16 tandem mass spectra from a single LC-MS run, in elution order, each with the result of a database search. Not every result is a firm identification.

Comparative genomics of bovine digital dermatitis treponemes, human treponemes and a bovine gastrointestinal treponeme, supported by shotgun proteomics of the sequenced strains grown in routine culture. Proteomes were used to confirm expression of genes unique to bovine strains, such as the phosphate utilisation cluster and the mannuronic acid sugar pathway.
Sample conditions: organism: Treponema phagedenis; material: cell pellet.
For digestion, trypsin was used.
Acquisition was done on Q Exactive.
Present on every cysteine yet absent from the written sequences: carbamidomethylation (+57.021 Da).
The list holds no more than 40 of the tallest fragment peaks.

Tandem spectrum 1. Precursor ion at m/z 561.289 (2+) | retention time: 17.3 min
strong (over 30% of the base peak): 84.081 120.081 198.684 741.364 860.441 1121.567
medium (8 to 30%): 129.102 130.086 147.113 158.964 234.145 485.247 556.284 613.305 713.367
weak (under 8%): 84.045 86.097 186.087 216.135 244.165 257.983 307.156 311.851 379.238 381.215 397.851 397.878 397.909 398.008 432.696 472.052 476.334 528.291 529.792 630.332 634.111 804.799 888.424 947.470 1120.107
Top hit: REAGAAGQFSK, 0.99
Chemical formula: C47H76N16O16
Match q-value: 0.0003
Annotated peaks: 84.05 = imm. E-H2O, 84.08 = imm. K-NH3, 120.08 = imm. F, 129.10 = y1-H2O, 130.09 = y1-NH3, 147.11 = y1, 186.09 = internal GQ, 216.14 = y2-H2O, 234.15 = y2, 307.16 = b7(2+), 381.22 = y3, 485.25 = b5, 528.29 = a6, 556.28 = b6, 613.31 = b7, 713.37 = a8, 741.36 = b8, 860.44 = a9, 888.42 = b9, 1121.57 = p

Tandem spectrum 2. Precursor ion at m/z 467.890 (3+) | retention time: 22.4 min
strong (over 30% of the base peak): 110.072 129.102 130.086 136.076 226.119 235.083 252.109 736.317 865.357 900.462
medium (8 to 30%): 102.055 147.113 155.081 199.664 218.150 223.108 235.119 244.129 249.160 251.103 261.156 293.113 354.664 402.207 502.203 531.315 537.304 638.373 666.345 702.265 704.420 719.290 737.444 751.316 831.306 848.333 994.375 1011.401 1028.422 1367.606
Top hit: NHYSPHEYLNK, 0.99
Chemical formula: C63H88N18O19
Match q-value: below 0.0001
Annotated peaks: 102.06 = imm. E, 110.07 = imm. H, 129.10 = y1-H2O, 130.09 = y1-NH3, 136.08 = imm. Y, 147.11 = y1, 223.11 = internal YS-CO, 235.08 = b2-NH3, 235.12 = internal PH, 244.13 = y2-NH3, 251.10 = internal YS, 252.11 = b2, 261.16 = y2, 293.11 = internal EY, 402.21 = y6(2+), 502.20 = b4, 537.30 = y4, 666.35 = y5, 719.29 = b6-NH3, 736.32 = b6, 848.33 = b7-NH3, 865.36 = b7, 900.46 = y7, 1011.40 = b8-NH3, 1028.42 = b8

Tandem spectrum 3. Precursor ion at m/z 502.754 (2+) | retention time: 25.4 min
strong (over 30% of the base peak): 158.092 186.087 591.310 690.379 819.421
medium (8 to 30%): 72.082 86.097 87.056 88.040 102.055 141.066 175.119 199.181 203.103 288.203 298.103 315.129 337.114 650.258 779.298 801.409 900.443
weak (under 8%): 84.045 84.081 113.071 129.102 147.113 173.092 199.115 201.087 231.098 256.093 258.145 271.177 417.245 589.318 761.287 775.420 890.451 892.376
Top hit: NAEVSSELR, 0.99
Chemical formula: C40H69N13O17
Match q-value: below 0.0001
Annotated peaks: 72.08 = imm. V, 84.05 = imm. E-H2O, 86.10 = imm. L/I, 87.06 = a1, 102.06 = imm. E, 158.09 = a2, 173.09 = internal AE-CO, 175.12 = y1, 186.09 = b2, 201.09 = internal AE, 271.18 = y2-NH3, 288.20 = y2, 298.10 = b3-NH3, 315.13 = b3, 417.25 = y3, 591.31 = y5, 690.38 = y6, 801.41 = y7-H2O, 819.42 = y7, 890.45 = y8

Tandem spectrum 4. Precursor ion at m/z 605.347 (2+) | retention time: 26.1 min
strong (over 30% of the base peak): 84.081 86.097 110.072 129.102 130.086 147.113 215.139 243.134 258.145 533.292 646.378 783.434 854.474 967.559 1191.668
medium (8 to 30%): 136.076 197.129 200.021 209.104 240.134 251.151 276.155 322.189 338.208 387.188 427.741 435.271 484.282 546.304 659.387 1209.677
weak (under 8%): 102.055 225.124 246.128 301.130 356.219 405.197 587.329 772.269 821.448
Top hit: EILAHLKEEK, 0.99
Chemical formula: C54H92N14O17
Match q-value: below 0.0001
Annotated peaks: 84.08 = imm. K-NH3, 86.10 = imm. L/I, 102.06 = a1, 110.07 = imm. H, 129.10 = y1-H2O, 130.09 = y1-NH3, 147.11 = y1, 209.10 = internal AH, 215.14 = a2, 225.12 = b2-H2O, 243.13 = b2, 251.15 = internal HL, 258.15 = y2-H2O, 276.16 = y2, 322.19 = internal LAH, 338.21 = b3-H2O, 356.22 = b3, 387.19 = y3-H2O, 405.20 = y3, 427.74 = y7(2+), 435.27 = internal ILAH, 484.28 = y8(2+), 533.29 = y4, 546.30 = b5-H2O, 646.38 = y5, 659.39 = b6-H2O, 783.43 = y6, 854.47 = y7, 967.56 = y8, 1209.68 = p

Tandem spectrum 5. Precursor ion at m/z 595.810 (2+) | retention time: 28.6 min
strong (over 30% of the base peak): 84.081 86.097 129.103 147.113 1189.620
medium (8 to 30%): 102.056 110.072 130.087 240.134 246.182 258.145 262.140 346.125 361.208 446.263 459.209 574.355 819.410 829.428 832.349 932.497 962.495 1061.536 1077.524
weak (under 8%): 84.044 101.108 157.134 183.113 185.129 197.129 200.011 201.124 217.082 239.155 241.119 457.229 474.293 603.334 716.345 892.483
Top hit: IDDCLKAEVK, 0.99
Chemical formula: C50H87N13O18S
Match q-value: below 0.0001
Annotated peaks: 84.04 = imm. E-H2O, 84.08 = imm. K-NH3, 86.10 = imm. L/I, 101.11 = imm. K, 102.06 = imm. E, 129.10 = y1-H2O, 130.09 = y1-NH3, 147.11 = y1, 201.12 = a2, 246.18 = y2, 446.26 = y4, 574.36 = y5, 962.50 = y8, 1077.52 = y9
Apparently also in the isolation window: KELSEEIVDK (2+, m/z 595.32): 258.15 = b2, 262.14 = y2, 361.21 = y3, 474.29 = y4, 603.33 = y5, 716.35 = b6, 819.41 = y7, 829.43 = b7, 932.50 = y8, 1061.54 = y9

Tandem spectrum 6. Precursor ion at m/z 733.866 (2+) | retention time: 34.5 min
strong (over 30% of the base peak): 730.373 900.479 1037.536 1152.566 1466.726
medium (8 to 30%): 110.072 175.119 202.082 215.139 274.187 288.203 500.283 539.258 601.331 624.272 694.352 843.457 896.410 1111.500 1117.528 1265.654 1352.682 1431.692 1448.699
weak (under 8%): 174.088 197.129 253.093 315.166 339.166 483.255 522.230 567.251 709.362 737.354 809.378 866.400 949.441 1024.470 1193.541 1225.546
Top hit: NSLDHGIETPEVR, 0.99
Chemical formula: C61H99N19O23
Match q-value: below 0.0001
Annotated peaks: 110.07 = imm. H, 174.09 = a2, 175.12 = y1, 202.08 = b2, 253.09 = internal DH, 274.19 = y2, 315.17 = b3, 483.26 = y4-NH3, 500.28 = y4, 539.26 = a5, 567.25 = b5, 601.33 = y5, 624.27 = b6, 709.36 = a7, 730.37 = y6, 737.35 = b7, 843.46 = y7, 866.40 = b8, 900.48 = y8, 949.44 = b9-H2O, 1037.54 = y9, 1152.57 = y10, 1193.54 = b11, 1265.65 = y11, 1352.68 = y12, 1466.73 = p
Apparently also in the isolation window: ELNSQSDYQDIR (2+, m/z 734.34): 288.20 = y2, 694.35 = y5, 809.38 = y6, 896.41 = y7, 1024.47 = y8, 1111.50 = y9, 1225.55 = y10

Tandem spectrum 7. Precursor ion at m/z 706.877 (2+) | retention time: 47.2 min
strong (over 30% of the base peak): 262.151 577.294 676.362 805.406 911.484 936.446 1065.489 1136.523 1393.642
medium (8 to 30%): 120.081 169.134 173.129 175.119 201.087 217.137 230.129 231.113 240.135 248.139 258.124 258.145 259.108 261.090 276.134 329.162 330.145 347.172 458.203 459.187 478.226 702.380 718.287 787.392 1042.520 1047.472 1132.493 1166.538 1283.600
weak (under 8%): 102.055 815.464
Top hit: GTVLMPFGGIHQR, 0.90
Chemical formula: C63H101N19O16S
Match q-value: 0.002
Annotated peaks: 120.08 = imm. F, 175.12 = y1, 240.14 = b3-H2O, 258.15 = b3, 911.48 = y8, 1042.52 = y9
Apparently also in the isolation window: QFAEMEVVTDSR (2+, m/z 706.33): 262.15 = y2, 276.13 = b2, 347.17 = b3, 478.23 = y4, 577.29 = y5, 676.36 = y6, 805.41 = y7, 936.45 = y8, 1065.49 = y9, 1136.52 = y10, 1283.60 = y11

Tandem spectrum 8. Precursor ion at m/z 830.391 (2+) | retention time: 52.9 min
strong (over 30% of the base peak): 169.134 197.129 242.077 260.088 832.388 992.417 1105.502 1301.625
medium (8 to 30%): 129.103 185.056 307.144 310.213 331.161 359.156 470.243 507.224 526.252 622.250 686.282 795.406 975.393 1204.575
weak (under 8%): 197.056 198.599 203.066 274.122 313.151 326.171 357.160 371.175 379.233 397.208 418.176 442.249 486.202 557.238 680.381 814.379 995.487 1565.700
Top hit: DSGVPVICPIDAECK, 0.99
Chemical formula: C69H114N18O25S2
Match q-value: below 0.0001
Annotated peaks: 129.10 = y1-H2O, 169.13 = internal VP-CO, 185.06 = b2-H2O, 197.13 = internal VP, 203.07 = b2, 242.08 = b3-H2O, 260.09 = b3, 274.12 = internal IC, 307.14 = y2, 310.21 = internal PVI, 326.17 = internal PID, 331.16 = a4, 359.16 = b4, 371.18 = internal ICP, 397.21 = internal PIDA, 418.18 = y3-H2O, 470.24 = internal PVIC, 486.20 = internal CPID, 507.22 = y4, 526.25 = internal PIDAE, 622.25 = y5, 680.38 = internal PVICPI, 686.28 = internal PIDAEC, 814.38 = y7-H2O, 832.39 = y7, 975.39 = y8-NH3, 992.42 = y8, 1105.50 = y9, 1204.58 = y10, 1301.63 = y11

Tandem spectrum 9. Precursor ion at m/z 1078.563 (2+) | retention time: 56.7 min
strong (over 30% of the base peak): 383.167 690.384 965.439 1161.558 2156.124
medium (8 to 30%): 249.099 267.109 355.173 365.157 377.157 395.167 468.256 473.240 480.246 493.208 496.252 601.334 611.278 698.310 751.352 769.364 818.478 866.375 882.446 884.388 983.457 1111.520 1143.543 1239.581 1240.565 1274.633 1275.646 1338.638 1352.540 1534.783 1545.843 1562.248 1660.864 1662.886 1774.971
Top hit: SASHIDSWVQQVKPIFDKA, 0.99
Chemical formula: C98H150N26O29
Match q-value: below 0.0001
Annotated peaks: 355.17 = a4, 365.16 = b4-H2O, 383.17 = b4, 468.26 = a5, 473.24 = internal PIFD, 480.25 = y4, 496.25 = b5, 601.33 = internal PIFDK, 611.28 = b6, 690.38 = y6, 698.31 = b7, 818.48 = y7, 866.38 = b8-H2O, 884.39 = b8, 965.44 = b9-H2O, 983.46 = b9, 1111.52 = b10, 1239.58 = b11, 1338.64 = b12, 1545.84 = y13, 1660.86 = y14, 2156.12 = p

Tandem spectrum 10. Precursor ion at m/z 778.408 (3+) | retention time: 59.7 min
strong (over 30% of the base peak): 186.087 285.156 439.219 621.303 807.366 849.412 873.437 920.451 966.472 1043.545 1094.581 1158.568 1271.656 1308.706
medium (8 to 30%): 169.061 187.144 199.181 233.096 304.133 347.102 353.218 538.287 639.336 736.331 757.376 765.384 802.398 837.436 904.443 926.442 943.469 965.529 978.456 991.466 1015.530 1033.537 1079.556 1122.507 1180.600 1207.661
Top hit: LICEGANGPITLEADDILYKK, 0.60 or something unlisted, 0.40
Annotated peaks: 199.18 = a2, 965.53 = y8, 1094.58 = y9, 1207.66 = y10, 1308.71 = y11

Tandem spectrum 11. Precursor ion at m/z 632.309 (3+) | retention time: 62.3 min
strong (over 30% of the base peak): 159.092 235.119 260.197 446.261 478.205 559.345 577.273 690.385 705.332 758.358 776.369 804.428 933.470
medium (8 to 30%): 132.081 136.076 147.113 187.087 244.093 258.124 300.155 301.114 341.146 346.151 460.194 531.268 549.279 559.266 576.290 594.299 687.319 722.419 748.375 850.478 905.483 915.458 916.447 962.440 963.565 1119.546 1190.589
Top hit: HPENVQAWENMLGELK, 0.99
Chemical formula: C83H127N23O26S
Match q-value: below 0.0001
Annotated peaks: 147.11 = y1, 159.09 = imm. W, 235.12 = b2, 244.09 = internal EN, 258.12 = internal AW, 260.20 = y2, 300.16 = internal LGE, 341.15 = internal PEN, 346.15 = b3-H2O, 446.26 = y4, 460.19 = b4-H2O, 478.21 = b4, 549.28 = a5, 559.27 = b5-H2O, 559.35 = y5, 577.27 = b5, 687.32 = b6-H2O, 690.39 = y6, 705.33 = b6, 748.38 = a7, 758.36 = b7-H2O, 776.37 = b7, 804.43 = y7, 915.46 = y8-H2O, 916.45 = y8-NH3, 933.47 = y8, 962.44 = b8, 1119.55 = y9, 1190.59 = y10

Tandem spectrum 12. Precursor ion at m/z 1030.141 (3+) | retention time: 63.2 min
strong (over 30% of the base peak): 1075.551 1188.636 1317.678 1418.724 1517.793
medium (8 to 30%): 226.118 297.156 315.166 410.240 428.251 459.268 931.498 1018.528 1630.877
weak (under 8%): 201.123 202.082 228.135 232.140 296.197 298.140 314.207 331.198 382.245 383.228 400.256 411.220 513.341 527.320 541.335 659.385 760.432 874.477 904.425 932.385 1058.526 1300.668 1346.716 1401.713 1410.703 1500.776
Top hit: YGLSYYPSLDCPFDPNLHEAVAM(ox)TPSK, 0.60 or something unlisted, 0.40
Annotated peaks: 331.20 = y3, 1410.70 = y13
Apparently also in the isolation window: LNSLIVTEIGSGNTSINLGR (2+, m/z 1029.57): 228.14 = b2, 232.14 = y2, 315.17 = b3, 428.25 = b4, 459.27 = y4, 541.34 = b5, 659.39 = y6, 760.43 = y7, 874.48 = y8, 931.50 = y9, 1018.53 = y10, 1075.55 = y11, 1188.64 = y12, 1317.68 = y13, 1418.72 = y14, 1517.79 = y15, 1630.88 = y16

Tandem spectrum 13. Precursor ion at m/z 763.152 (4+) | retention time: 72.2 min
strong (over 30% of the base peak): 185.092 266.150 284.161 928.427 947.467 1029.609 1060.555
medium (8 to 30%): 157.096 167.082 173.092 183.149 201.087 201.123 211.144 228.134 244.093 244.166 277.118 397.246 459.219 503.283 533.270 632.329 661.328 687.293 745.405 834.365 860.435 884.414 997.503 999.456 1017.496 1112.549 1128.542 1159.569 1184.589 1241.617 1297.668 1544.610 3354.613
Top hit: AEAPLTQAYFGVDLSDQTLPINLGYKPK, 0.60 or something unlisted, 0.40
Annotated peaks: 173.09 = a2, 201.09 = b2, 244.17 = y2, 928.43 = b9-NH3, 1029.61 = y9
Apparently also in the isolation window: DAKQDEFYTQLSDIENELK (3+, m/z 762.70): 503.28 = y4, 632.33 = y5, 687.29 = b6, 745.41 = y6, 834.37 = b7, 860.44 = y7, 947.47 = y8, 1060.56 = y9

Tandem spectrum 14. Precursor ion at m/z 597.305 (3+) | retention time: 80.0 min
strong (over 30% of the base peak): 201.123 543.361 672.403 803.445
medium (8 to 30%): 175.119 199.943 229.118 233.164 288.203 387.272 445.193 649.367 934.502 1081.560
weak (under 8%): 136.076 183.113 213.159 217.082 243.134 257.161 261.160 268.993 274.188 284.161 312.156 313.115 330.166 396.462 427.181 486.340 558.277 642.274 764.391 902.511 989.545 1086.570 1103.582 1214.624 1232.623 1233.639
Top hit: DLTDIENSVMEGVIVR, 0.99
Chemical formula: C75H128N20O28S
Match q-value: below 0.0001
Annotated peaks: 175.12 = y1, 201.12 = a2, 213.16 = internal VI, 217.08 = internal TD, 229.12 = b2, 243.13 = internal IE, 257.16 = y2-NH3, 274.19 = y2, 312.16 = b3-H2O, 330.17 = b3, 387.27 = y3, 427.18 = b4-H2O, 445.19 = b4, 486.34 = y4, 543.36 = y5, 558.28 = b5, 672.40 = y6, 803.45 = y7, 902.51 = y8, 989.55 = y9, 1086.57 = y10-NH3, 1103.58 = y10, 1214.62 = y11-H2O, 1232.62 = y11

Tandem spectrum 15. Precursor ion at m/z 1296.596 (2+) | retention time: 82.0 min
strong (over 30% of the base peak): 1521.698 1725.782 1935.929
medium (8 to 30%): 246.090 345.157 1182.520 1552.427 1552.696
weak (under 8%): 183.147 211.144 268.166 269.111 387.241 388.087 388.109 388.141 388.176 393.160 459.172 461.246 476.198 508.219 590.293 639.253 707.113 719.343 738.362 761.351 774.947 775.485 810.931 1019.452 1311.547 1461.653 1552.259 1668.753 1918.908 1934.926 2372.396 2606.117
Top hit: MNFTYPIGFPIEYWNEETANR, 0.99
Chemical formula: C120H166N28O35S
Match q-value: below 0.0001
Annotated peaks: 183.15 = internal PI-CO, 211.14 = internal PI, 246.09 = b2, 268.17 = internal PIG, 393.16 = b3, 461.25 = y4, 476.20 = b4-H2O, 590.29 = y5, 639.25 = b5-H2O, 719.34 = y6, 761.35 = y12(2+), 1019.45 = y8, 1182.52 = y9, 1311.55 = y10, 1521.70 = y12, 1668.75 = y13, 1725.78 = y14, 1918.91 = y16-NH3, 1935.93 = y16

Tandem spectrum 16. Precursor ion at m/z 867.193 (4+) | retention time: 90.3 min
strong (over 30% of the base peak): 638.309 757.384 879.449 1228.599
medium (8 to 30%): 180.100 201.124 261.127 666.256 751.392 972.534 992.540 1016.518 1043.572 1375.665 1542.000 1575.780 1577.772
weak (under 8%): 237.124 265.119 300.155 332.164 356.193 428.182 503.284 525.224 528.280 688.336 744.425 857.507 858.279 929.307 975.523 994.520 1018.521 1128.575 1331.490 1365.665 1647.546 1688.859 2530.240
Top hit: HLCNLLQINSGDIEAVISLFPDMKPEQVER, 0.90
Chemical formula: C151H245N41O48S2
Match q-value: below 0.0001
Annotated peaks: 201.12 = internal IS, 300.16 = internal EAV, 356.19 = internal QIN, 525.22 = b4, 638.31 = b5, 688.34 = y11(2+), 751.39 = b6, 757.38 = y6, 879.45 = b7, 992.54 = b8, 994.52 = y17(2+), 1016.52 = y8, 1128.58 = y20-NH3(2+), 1228.60 = y10, 1365.67 = b12, 1375.67 = y11, 1575.78 = y13, 1688.86 = y14